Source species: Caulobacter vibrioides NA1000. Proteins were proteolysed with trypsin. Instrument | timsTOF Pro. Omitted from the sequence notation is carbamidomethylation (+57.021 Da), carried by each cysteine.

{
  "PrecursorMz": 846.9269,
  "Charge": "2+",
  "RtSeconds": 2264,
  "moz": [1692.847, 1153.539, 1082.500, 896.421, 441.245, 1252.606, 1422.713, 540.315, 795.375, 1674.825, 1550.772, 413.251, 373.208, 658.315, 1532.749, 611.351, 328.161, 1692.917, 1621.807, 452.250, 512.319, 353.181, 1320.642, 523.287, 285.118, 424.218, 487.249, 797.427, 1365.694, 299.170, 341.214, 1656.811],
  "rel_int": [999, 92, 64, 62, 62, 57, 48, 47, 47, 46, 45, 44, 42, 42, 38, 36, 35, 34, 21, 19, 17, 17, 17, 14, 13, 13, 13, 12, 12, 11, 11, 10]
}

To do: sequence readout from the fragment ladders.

With m/z 846.9269 and charge 2+, the precursor has a neutral mass of 1691.839 Da.

Series: y; read from: C-terminus; start: water plus a proton (19.018):
y 373.208: +354.190 = a stretch of undetermined residues
y 487.249: +114.041 = N
y 658.315: +171.066 = possibly G + N
y 795.375: +137.060 = H
y 896.421: +101.046 = T
y 1082.500: +186.079 = W
y 1153.539: +71.039 = A
y 1252.606: +99.067 = V
y 1365.694: +113.088 = L/I
y 1422.713: +57.019 = G
y 1550.772: +128.059 = Q
y 1621.807: +71.035 = A
Final y -> MH+: 71.04 = A

b ladder, starting at 1.007 for a proton, read from the N-terminus:
b 328.161: +327.154 = a stretch of undetermined residues
b 441.245: +113.084 = L/I
b 540.315: +99.070 = V
b 611.351: +71.036 = A
b 797.427: +186.076 = W
b 1320.642: +523.215 = a stretch of undetermined residues
What remains between the final b ion and the whole peptide (MH+, less water)? 354.19 = a stretch of undetermined residues

These steps get as far as AAQGLVAWTH<171.066>N<354.190>, leaving the gaps open. L = Leu or Ile.

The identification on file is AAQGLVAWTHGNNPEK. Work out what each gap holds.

GN weighs 171.064, for the gap of 171.066.
PEK weighs 354.190, for the gap of 354.190.
The peptide's calculated mass is 1691.838 Da.

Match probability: 99%
Identified fragments: 299.17: internal QGL; 328.16: b4; 373.21: y3; 413.25: a5; 424.22: b5-NH3; 441.25: b5; 487.25: y4; 512.32: a6; 523.29: b6-NH3; 540.32: b6; 611.35: b7; 658.32: y6; 795.38: y7; 797.43: b8; 896.42: y8; 1082.50: y9; 1153.54: y10; 1252.61: y11; 1320.64: b13; 1365.69: y12; 1422.71: y13; 1532.75: y14-H2O; 1550.77: y14; 1621.81: y15; 1692.85: precursor